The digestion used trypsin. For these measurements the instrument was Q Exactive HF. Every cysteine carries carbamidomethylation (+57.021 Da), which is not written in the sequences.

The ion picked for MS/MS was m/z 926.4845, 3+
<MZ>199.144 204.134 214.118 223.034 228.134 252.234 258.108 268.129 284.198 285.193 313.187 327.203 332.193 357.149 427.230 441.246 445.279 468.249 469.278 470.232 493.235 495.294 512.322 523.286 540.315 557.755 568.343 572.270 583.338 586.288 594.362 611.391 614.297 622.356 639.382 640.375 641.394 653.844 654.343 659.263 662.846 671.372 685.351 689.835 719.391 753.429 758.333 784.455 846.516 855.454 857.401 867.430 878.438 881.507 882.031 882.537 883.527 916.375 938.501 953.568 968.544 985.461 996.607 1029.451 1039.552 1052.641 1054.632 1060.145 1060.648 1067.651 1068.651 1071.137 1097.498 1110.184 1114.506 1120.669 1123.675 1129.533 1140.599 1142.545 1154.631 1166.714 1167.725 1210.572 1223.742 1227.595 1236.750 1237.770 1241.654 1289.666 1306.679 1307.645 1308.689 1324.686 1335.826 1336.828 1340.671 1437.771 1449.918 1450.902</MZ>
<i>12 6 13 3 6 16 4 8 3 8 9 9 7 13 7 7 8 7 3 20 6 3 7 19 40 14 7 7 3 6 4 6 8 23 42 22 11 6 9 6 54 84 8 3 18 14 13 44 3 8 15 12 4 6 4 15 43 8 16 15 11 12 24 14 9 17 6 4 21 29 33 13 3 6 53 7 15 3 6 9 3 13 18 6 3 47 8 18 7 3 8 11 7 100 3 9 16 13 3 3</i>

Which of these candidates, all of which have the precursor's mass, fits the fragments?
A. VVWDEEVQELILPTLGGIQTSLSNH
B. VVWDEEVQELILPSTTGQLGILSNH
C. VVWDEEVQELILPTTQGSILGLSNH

Chosen: B (VVWDEEVQELILPSTTGQLGILSNH).

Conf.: confident
Matched peaks: 357.15 y3 +SNH | 470.23 y4 +L | 753.43 y7 +LGI | 441.25 y8^2+ +Q | 938.50 y9 +G | 1039.55 y10 +T | 1140.60 y11 +T | 1324.69 y13 +PS | 662.85 y13^2+ | 1437.77 y14 +L | 719.39 y14^2+ | 199.14 b2 +VV | 758.33 b6 | 857.40 b7 +V | 985.46 b8 +Q | 1114.51 b9 +E | 1227.60 b10 +L | 1340.67 b11 +I | 1306.68 y13-H2O | 1307.65 y13-NH3 | 653.84 y13-H2O^2+ | 1210.57 b10-NH3 | 284.20 int. LGI | 572.27 int. PSTTGQ